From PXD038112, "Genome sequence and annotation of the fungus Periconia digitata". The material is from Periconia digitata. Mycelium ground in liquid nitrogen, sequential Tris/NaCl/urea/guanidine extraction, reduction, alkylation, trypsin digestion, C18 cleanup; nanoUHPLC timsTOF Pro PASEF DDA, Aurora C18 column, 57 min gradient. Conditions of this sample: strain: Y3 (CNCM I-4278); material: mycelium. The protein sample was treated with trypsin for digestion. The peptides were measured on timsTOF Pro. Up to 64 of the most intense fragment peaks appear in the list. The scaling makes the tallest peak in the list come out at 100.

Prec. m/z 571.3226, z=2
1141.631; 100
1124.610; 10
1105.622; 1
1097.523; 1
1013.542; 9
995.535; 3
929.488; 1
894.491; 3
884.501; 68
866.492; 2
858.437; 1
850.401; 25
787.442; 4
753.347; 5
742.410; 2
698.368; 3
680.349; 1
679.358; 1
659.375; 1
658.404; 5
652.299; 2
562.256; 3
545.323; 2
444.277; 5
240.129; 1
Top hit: KEPELTPVTK, probability 0.99
Mods: none; Explained intensity: 79%; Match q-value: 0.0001; Source protein: PH domain-containing protein (PDIGIT_LOCUS1095, A0A9W4U303); Position in protein: 419-428; Protein's organism: Periconia digitata
Ion assignments:
240.129,b_2-18
444.277,y_4
545.323,y_5
658.404,y_6
680.349,b_6-18
698.368,b_6
787.442,y_7
866.492,y_8-18
884.501,y_8
894.491,b_8
995.535,b_9
1013.542,y_9
1141.631,p